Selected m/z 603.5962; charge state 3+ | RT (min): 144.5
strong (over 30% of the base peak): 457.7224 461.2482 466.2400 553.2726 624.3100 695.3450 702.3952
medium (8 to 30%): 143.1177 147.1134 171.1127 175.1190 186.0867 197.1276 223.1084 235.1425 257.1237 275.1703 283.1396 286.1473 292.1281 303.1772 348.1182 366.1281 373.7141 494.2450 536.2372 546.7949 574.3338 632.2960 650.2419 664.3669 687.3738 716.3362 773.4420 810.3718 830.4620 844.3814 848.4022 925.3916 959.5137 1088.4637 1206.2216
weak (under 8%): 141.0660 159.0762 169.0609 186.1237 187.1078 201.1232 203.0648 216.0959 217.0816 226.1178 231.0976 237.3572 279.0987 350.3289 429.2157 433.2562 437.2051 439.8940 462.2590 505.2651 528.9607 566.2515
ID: N(deam)SYVAGQYDDAASYQR (confident, 99%)
Modifications: deamidation on N1 | Chemical formula: C77H109N21O30 | Precursor mass error: +1.0 ppm | Matched intensity: 48% | Bond coverage: 12 of 15 | Stretches of unproven order: N1-S2, V4-A5, G6-Q7
Fragment ions: 141.0660 [int(AS-H2O)] | 143.1177 [int(VA-CO)] | 159.0762 [int(AS)] | 171.1127 [int(VA)] | 175.1190 [y1] | 186.0867 [int(GQ)] | 203.0648 [b2] | 257.1237 [int(AGQ)] | 279.0987 [int(YD)] | 286.1473 [y2-NH3] | 292.1281 [int(QY)] | 303.1772 [y2] | 348.1182 [b3-H2O] | 366.1281 [b3] | 466.2400 [y3] | 536.2372 [b5] | 553.2726 [y4] | 624.3100 [y5] | 695.3450 [y6] | 810.3718 [y7] | 925.3916 [y8] | 1088.4637 [y9]

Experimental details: The sample was taken from Homo sapiens. Experimental condition: strain: U2OS; material: whole cell lysate; method: SILAC (light vs heavy arginine), Q Exactive Top10 DDA. The peptides result from digestion with trypsin. Dissociation method: HCD.